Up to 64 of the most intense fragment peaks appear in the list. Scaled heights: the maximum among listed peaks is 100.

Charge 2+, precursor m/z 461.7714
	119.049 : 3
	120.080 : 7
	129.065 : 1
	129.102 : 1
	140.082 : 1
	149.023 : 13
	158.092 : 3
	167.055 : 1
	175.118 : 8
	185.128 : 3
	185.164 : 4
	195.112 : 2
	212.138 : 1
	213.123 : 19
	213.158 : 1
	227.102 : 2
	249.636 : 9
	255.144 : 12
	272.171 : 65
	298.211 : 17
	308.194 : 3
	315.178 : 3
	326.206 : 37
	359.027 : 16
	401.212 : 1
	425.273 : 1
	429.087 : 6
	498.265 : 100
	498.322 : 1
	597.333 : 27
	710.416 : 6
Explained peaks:
- 175.118: y1
- 272.171: y2
- 401.212: y3
- 498.265: y4
- 249.636: y4^2
- 597.333: y5
- 710.416: y6
- 213.123: b2
- 326.206: b3
- 425.273: b4
- 158.092: y1-NH3
- 255.144: y2-NH3
- 195.112: b2-H2O
- 308.194: b3-H2O
- 185.128: a2
- 298.211: a3
- 185.164: LV-CO internal
- 213.158: LV internal
- 227.102: PE internal
Shortlist:
* [Formyl]-IALVPEPR: 90%
Mods: formylation on the N-terminus | Chemical formula: C42H71N11O12 | Monoisotopic mass: 921.5284 Da | Mass error: -0.1 ppm | Protein: RNA-binding region RNP-1 domain-containing protein (DDB_G0284167, Q54Q30) | Neutral mass: 921.528 Da | Order taken from the database: I1-A2

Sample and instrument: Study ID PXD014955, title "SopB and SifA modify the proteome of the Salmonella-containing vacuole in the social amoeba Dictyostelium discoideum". Species in the dataset: Dictyostelium discoideum and Salmonella enterica subsp. enterica serovar Typhimurium str. 14028S. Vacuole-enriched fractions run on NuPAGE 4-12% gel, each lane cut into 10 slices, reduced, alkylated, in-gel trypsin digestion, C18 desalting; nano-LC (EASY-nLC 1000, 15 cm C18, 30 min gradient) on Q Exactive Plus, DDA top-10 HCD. Sample conditions: fraction: gel slice 7. Enzymatic digestion was performed using trypsin. Acquired with HCD fragmentation.